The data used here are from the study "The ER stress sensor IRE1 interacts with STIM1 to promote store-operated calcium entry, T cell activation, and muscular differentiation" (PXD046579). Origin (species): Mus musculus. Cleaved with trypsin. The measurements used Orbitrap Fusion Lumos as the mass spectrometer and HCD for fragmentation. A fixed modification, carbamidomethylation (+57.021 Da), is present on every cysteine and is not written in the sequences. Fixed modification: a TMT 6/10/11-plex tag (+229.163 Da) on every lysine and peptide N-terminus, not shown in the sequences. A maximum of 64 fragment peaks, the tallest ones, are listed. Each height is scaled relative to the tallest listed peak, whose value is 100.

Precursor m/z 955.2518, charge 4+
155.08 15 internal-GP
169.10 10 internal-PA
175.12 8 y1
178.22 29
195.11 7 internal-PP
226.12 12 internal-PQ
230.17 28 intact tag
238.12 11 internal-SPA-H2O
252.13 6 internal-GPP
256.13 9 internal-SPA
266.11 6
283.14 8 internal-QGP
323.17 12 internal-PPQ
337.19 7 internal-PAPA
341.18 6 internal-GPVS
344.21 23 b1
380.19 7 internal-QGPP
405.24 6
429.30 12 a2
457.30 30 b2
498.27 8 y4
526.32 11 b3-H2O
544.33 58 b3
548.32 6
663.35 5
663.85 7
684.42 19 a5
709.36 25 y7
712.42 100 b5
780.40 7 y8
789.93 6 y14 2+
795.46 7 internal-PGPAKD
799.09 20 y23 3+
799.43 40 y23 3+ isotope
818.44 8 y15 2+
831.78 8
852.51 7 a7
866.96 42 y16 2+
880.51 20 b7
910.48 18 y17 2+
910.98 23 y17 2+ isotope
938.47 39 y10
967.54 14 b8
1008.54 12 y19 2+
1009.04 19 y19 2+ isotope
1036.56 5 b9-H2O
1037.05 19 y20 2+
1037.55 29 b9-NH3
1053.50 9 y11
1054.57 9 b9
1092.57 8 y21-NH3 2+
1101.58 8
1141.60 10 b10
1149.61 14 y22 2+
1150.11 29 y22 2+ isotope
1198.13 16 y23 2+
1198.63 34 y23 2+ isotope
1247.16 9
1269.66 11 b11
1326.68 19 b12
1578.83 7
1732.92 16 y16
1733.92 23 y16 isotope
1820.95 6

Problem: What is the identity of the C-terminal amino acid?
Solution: R, that is, arginine.

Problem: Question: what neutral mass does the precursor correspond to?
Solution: 3816.978 Da, which is the difference m/z − 1.00728 multiplied by 4.

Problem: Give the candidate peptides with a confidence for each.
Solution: NLSPAPASSSQGPPPQGPVSPGPAKDASAPGGPPER
Estimated confidence: secure